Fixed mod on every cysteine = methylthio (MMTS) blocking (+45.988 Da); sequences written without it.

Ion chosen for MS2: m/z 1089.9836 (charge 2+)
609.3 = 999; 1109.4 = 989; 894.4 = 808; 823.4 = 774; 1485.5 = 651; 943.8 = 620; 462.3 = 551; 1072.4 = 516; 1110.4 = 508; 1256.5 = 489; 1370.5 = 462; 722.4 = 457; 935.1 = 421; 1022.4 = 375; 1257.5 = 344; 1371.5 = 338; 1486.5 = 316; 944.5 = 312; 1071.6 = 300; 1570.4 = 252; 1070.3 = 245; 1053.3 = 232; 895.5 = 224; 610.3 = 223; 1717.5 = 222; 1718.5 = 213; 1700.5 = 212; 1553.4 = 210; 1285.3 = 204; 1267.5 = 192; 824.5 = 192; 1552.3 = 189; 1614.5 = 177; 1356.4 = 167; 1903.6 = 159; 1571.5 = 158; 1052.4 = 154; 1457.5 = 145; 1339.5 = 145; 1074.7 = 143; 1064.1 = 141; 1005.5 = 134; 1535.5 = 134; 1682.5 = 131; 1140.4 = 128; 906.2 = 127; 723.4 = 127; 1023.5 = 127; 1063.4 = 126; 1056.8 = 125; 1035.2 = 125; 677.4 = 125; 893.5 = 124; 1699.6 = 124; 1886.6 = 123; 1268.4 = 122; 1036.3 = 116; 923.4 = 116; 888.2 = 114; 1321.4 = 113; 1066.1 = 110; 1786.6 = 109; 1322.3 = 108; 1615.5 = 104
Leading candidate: YETGNEDNFSQATLFWEK (firm)
Mods: none; Molecular formula: C98H135N23O34; Calculated mass: 2177.9542 Da; Mass error: -0.7 ppm; Share of listed intensity explained: 79%; Bonds covered: 14 of 17; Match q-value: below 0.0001; Taxon: Bemisia tabaci; Order not fixed by the main ion series: Y1-E2, G4-N5, E17-K18
Peak labels: 609.3 is y4 | 1109.4 is y9 | 894.4 is y7 | 823.4 is y6 | 1485.5 is y12 | 943.8 is y16++ | 462.3 is y3 | 1110.4 is y9 isotope | 1256.5 is y10 | 1370.5 is y11 | 722.4 is y5 | 1022.4 is y8 | 1257.5 is y10 isotope | 1371.5 is y11 isotope | 1486.5 is y12 isotope | 1570.4 is b14 | 1070.3 is b9 | 1053.3 is b9-NH3 | 895.5 is y7 isotope | 610.3 is y4 isotope | 1717.5 is b15 | 1718.5 is b15 isotope | 1700.5 is b15-NH3 | 1553.4 is b14-NH3 | 1285.3 is b11 | 1267.5 is b11-H2O | 824.5 is y6 isotope | 1614.5 is y13 | 1356.4 is b12 | 1903.6 is b16 | 1571.5 is b14 isotope | 1052.4 is b9-H2O | 1457.5 is b13 | 1339.5 is b12-NH3 | 1005.5 is y8-NH3 | 1140.4 is b10-NH3 | 906.2 is b8-NH3 | 723.4 is y5 isotope | 1023.5 is y8 isotope | 893.5 is y15++ | 1699.6 is b15-H2O | 1886.6 is y16 or b16-NH3 | 923.4 is b8 | 1615.5 is y13 isotope

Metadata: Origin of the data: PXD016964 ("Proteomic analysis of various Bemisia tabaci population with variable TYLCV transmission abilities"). The sample was obtained from Bemisia tabaci. Conditions of this sample: material: whole adult insects; medium: cotton seedlings. Cleavage enzyme: trypsin. The experiment used LTQ Orbitrap Velos as its mass spectrometer. Expect fragment mass errors of up to 0.5 m/z.